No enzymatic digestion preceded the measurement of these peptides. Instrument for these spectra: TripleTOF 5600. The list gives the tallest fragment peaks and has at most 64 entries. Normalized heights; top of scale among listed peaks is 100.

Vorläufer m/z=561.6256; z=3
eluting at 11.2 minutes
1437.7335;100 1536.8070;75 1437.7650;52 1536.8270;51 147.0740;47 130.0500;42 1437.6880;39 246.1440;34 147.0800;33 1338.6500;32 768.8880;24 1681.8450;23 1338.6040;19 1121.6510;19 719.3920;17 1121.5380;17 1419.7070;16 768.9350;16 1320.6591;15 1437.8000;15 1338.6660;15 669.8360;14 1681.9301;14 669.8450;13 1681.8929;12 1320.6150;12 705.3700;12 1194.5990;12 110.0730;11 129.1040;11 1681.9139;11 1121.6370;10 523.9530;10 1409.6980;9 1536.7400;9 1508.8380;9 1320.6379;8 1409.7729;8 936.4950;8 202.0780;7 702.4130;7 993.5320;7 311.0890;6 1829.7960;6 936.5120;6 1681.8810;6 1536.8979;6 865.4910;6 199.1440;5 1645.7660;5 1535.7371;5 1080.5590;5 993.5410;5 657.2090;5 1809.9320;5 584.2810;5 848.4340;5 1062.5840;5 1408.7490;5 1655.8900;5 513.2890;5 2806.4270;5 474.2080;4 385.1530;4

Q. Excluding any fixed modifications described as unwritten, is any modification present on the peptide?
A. Nope.

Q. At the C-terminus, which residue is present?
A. Q, glutamine.

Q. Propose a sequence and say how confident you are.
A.
1. KGNRFVYAGSNSGVVQ: high

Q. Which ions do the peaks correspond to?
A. y(1)-NH3 at 130.0500; y(1) at 147.0740; internal-VV at 199.1440; y(2) at 246.1440; b(13)^2+ at 669.8360; b(6) at 702.4130; b(14)^2+ at 719.3920; b(15)^2+ at 768.8880; b(7)-NH3 at 848.4340; b(7) at 865.4910; b(8) at 936.5120; b(9) at 993.5320; b(10)-H2O at 1062.5840; b(10) at 1080.5590; b(11) at 1194.5990; b(13)-H2O at 1320.6379; b(13) at 1338.6500; b(14)-H2O at 1419.7070; b(14) at 1437.7335; y(15)-H2O at 1536.7400; b(15) at 1536.8070

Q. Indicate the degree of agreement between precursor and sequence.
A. Theoretical m/z 561.6251; mass error +0.8 ppm.

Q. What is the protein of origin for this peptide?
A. Semaphorin-4D (SEMA4D, Q92854), residues 482 to 497.

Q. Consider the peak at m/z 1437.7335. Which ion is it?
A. m/z 1437.7335 is labelled b(14), which refers to the first 14 residues (KGNRFVYAGSNSGV), charge 1+.

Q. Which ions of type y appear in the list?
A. y1 and y2.